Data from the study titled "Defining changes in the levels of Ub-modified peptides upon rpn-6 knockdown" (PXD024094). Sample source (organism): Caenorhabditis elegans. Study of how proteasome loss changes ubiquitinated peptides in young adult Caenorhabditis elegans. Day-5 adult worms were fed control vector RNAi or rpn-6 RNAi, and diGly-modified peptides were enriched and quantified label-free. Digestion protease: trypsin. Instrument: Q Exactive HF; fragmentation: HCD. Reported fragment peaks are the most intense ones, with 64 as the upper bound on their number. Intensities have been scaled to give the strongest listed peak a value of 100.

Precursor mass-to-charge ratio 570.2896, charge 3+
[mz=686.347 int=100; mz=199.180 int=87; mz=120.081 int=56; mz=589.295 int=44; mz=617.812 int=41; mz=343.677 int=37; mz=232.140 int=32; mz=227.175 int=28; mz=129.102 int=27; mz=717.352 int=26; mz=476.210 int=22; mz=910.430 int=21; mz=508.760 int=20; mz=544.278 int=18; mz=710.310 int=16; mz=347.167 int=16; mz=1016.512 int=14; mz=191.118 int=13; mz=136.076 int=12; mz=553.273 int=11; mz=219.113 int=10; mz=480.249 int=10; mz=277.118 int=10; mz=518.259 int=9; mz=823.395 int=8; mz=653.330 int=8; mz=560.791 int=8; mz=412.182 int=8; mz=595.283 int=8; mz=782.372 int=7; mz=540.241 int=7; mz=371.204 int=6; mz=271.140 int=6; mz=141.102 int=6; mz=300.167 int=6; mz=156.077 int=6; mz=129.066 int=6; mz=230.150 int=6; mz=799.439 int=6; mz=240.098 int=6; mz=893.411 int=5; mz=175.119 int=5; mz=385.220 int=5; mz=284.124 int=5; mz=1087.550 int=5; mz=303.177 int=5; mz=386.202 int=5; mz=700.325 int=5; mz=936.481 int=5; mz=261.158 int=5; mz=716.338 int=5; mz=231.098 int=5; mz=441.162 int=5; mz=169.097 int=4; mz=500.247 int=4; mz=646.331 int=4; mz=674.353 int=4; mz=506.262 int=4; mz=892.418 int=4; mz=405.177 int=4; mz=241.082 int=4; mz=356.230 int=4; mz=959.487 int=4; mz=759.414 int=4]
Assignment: TKEFFEQLPADQQK [0.99]
Mods: none | Formula: C77H117N19O25 | Calculated monoisotopic mass: 1707.8468 Da | Stretches of unproven order: T1-K2, E3-F4, D11-K14
Matched peaks:
518.26 → y4
589.30 → y5 +A
686.35 → y6 +P
343.68 → y6(2+)
799.44 → y7 +L
230.15 → b2 +TK
506.26 → b4 +EF
653.33 → b5 +F
782.37 → b6 +E
910.43 → b7 +Q
560.79 → b9(2+) +LP
129.10 → y1-H2O
385.22 → y3-H2O
386.20 → y3-NH3
500.25 → y4-H2O
892.42 → b7-H2O
893.41 → b7-NH3
284.12 → int PAD
405.18 → int FEQ
412.18 → int PADQ
540.24 → int PADQQ
120.08 → immonium F